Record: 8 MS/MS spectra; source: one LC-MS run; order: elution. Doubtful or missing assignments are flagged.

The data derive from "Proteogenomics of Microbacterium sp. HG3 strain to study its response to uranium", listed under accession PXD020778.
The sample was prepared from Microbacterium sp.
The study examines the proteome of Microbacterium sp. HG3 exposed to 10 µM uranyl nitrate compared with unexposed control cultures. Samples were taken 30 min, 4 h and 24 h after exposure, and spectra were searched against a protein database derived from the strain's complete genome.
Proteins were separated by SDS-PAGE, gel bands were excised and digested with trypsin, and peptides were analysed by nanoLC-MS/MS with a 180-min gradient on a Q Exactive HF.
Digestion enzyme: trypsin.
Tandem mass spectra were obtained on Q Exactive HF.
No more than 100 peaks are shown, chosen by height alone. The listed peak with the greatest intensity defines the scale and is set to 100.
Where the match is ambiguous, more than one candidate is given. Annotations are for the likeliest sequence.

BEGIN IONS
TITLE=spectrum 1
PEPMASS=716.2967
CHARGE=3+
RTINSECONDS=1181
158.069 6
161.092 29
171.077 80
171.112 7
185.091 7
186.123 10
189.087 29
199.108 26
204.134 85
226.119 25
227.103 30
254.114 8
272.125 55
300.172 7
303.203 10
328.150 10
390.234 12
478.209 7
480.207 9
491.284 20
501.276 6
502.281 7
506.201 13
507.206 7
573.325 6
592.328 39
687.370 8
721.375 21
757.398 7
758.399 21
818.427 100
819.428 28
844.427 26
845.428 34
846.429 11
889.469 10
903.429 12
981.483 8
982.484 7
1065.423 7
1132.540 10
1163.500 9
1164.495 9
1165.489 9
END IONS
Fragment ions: no ion series assigned
Likeliest peptide: no confident match

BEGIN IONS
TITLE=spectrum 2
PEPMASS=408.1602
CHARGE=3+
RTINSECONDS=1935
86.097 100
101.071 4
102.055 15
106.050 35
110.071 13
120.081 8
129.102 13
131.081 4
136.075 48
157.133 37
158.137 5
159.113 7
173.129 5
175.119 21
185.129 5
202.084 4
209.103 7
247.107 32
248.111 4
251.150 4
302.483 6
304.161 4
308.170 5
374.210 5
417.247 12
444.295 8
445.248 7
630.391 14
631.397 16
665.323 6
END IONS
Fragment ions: no ion series assigned
Likeliest peptide: no confident match

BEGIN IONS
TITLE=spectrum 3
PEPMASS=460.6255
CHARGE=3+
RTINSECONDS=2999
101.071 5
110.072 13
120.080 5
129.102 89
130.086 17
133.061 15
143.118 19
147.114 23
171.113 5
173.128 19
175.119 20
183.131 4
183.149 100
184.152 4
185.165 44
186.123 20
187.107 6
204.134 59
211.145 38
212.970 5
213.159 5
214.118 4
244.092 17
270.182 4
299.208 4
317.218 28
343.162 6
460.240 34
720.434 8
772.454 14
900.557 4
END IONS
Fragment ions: no ion series assigned
Likeliest peptide: unassigned

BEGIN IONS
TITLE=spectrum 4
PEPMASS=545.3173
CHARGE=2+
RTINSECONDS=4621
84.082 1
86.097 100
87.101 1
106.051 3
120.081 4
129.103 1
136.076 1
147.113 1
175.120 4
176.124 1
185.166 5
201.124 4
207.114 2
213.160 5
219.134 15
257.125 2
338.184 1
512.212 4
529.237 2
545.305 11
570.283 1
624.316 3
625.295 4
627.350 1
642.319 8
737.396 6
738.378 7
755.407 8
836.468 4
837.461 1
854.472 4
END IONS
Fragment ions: no ion series assigned
Likeliest peptide: not identified

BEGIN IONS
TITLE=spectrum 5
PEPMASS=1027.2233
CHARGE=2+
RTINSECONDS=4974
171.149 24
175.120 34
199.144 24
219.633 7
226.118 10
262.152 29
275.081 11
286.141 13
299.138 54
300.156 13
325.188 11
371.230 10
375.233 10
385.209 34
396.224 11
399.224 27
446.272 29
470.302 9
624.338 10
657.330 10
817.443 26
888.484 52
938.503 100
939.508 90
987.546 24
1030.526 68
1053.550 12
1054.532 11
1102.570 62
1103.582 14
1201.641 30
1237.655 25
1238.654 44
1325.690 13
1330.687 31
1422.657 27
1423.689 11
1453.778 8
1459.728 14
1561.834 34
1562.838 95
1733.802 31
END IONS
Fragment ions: no ion series assigned
Likeliest peptide: no reliable match

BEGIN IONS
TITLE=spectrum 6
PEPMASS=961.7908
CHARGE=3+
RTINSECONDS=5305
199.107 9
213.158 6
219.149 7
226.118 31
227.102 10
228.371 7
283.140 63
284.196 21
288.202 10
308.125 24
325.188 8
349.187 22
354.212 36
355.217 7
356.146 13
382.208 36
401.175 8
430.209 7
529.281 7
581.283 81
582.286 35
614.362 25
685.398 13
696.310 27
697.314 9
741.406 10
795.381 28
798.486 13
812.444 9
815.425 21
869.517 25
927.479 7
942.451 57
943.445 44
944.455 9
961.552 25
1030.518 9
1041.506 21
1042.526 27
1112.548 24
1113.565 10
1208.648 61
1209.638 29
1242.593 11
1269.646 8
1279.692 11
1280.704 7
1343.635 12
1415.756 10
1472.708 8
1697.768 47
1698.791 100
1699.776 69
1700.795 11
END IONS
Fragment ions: no ion series assigned
Likeliest peptide: unknown
Part of the spectrum fits: GPQVFSGYYGKPEETEAVFVDGWYR, 3+, precursor 961.12. Ions: b3+ 283.14, b4+ 382.21, y4+ 581.28, y5+ 696.31, y6+ 795.38, y7+ 942.45, y9+ 1112.55

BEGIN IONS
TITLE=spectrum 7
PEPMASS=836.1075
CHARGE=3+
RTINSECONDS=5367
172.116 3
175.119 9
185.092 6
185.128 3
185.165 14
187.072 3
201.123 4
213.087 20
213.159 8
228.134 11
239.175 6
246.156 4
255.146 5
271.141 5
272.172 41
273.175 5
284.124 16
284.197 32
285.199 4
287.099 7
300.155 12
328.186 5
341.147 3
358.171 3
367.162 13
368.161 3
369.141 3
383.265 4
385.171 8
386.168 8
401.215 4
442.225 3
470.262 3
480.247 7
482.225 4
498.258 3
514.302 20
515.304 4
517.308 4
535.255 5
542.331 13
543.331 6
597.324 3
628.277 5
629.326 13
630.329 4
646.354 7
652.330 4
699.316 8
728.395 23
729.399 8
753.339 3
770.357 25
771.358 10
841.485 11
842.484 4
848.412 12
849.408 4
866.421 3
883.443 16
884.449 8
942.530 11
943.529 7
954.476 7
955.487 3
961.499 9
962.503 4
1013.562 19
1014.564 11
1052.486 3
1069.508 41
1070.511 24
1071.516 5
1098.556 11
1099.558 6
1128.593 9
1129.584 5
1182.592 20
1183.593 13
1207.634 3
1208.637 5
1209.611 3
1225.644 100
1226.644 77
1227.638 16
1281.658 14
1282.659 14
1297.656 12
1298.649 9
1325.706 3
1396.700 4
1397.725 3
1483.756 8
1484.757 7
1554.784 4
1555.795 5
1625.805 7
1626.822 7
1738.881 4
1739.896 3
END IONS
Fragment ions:
y1+ +R: 175.12
y2+ +P: 272.17
y3+ +E: 401.22
y4+ +L: 514.30
y5+ +D: 629.33
y6+ +V: 728.40
y7+ +I: 841.49
y8+ +T: 942.53
y9+ +A: 1013.56
y10+ +D: 1128.59
y11+ +P: 1225.64
b5+: 628.28
b6+ +A: 699.32
b7+ +A: 770.36
b8+ +I: 883.44
b8++: 442.23
b9+ +A: 954.48
b10+ +D: 1069.51
b10++: 535.26
b11+ +L: 1182.59
b12+ +V: 1281.66
y2-NH3+: 255.15
y11-H2O+: 1207.63
b7-NH3+: 753.34
b8-NH3+: 866.42
b10-NH3+: 1052.49
PD-CO internal: 185.09
AI internal: 185.13
LV-CO internal: 185.17
AD internal: 187.07
PD internal: 213.09
LV internal: 213.16
PDA internal: 284.12
IAD internal: 300.16
DLV internal: 328.19
PDAT internal: 385.17
PDATI internal: 498.26
PDATIV internal: 597.32
y2+ isotope: 273.18
y4+ isotope: 515.30
y5+ isotope: 630.33
y6+ isotope: 729.40
b7+ isotope: 771.36
y7+ isotope: 842.48
b8+ isotope: 884.45
y8+ isotope: 943.53
b9+ isotope: 955.49
y9+ isotope: 1014.56
b10+ isotope: 1070.51
b10+ 2nd isotope: 1071.52
b11+ isotope: 1183.59
y11-H2O+ isotope: 1208.64
y11+ isotope: 1226.64
y11+ 2nd isotope: 1227.64
b12+ isotope: 1282.66
Likeliest peptide: FTQHNAAIADLVPDATIVDLEPR
How sure: 90%
Also possible: n/a

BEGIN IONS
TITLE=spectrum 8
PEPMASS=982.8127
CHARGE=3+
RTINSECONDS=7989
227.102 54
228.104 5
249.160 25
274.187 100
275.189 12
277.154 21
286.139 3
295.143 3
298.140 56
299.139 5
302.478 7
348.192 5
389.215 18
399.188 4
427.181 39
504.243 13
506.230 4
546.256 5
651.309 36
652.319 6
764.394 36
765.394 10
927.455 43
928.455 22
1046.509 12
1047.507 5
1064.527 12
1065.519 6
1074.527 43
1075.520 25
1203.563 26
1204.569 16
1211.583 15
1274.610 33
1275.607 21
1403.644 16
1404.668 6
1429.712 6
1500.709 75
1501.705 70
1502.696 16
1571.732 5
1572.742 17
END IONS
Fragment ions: no ion series assigned
Likeliest peptide: no peptide assigned